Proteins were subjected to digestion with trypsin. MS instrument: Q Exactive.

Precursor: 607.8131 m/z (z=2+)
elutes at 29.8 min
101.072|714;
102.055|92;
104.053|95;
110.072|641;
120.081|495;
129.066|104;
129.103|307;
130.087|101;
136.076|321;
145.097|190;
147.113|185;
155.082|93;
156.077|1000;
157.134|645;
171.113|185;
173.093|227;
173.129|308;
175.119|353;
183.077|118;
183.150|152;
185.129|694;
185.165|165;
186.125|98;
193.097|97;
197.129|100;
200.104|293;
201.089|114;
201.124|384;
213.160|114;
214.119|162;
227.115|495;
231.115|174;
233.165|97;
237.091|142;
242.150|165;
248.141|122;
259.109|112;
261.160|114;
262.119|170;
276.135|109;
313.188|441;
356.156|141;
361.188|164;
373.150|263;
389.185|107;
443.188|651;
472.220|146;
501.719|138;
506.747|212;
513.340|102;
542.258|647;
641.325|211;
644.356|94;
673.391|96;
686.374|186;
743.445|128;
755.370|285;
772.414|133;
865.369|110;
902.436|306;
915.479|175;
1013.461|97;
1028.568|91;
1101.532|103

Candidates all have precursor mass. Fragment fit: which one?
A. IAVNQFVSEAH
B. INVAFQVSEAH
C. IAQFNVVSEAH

Answer: C

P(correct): 99%
Peak identities: 156.077 (y1); 227.115 (y2); 356.156 (y3); 443.188 (y4); 542.258 (y5); 641.325 (y6); 755.370 (y7); 902.436 (y8); 1101.532 (y10); 185.129 (b2); 313.188 (b3); 1013.461 (y9-NH3); 506.747 (y9-H2O++); 157.134 (a2); 173.093 (EA-CO internal); 183.077 (EA-H2O internal); 186.125 (NV-CO internal); 200.104 (AQ internal); 201.089 (EA internal); 214.119 (NV internal); 248.141 (QF-CO internal); 262.119 (FN internal); 276.135 (QF internal); 361.188 (FNV internal); 101.072 (immonium Q); 102.055 (immonium E); 110.072 (immonium H); 120.081 (immonium F)